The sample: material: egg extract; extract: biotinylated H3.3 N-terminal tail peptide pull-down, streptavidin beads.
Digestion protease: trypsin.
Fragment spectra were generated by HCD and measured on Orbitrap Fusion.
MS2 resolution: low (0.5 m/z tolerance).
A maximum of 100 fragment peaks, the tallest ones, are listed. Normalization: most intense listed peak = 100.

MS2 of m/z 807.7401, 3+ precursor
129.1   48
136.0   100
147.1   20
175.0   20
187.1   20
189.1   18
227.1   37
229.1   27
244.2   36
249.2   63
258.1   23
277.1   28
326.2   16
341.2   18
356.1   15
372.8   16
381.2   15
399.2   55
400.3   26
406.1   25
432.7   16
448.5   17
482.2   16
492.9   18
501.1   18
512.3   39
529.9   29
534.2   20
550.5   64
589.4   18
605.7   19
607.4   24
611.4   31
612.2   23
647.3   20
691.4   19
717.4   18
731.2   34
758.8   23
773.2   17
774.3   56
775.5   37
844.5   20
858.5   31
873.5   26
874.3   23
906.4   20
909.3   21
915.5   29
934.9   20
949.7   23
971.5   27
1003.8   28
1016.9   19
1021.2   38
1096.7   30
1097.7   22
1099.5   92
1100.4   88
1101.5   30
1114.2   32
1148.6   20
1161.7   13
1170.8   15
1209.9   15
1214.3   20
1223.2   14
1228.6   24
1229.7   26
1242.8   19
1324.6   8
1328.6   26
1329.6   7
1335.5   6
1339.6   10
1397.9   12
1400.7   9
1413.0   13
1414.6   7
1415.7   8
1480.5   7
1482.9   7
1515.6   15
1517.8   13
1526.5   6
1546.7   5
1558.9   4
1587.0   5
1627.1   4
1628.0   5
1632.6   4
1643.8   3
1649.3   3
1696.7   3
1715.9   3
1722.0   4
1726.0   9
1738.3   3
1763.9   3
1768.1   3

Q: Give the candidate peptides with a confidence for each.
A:
1. IYEQLMQTSVEPEVYVIHDK	very high, 99%

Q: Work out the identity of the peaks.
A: y1-H2O at 129.1, immonium Y at 136.0, y1 at 147.1, a2 at 249.2, b2 at 277.1, y3 at 399.2, b3 at 406.1, y4 at 512.3, b4 at 534.2, y9++ at 550.5, y5 at 611.4, b5 at 647.3, y13++ at 758.8, y6 at 774.3, y7 at 873.5, b7 at 906.4, y9 at 1099.5, y10 at 1228.6, y12 at 1414.6, y12 isotope at 1415.7, y13 at 1515.6, y14 at 1643.8

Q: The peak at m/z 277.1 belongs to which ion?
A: The peak at m/z 277.1 is b2: the first 2 residues (IY), charge 1+.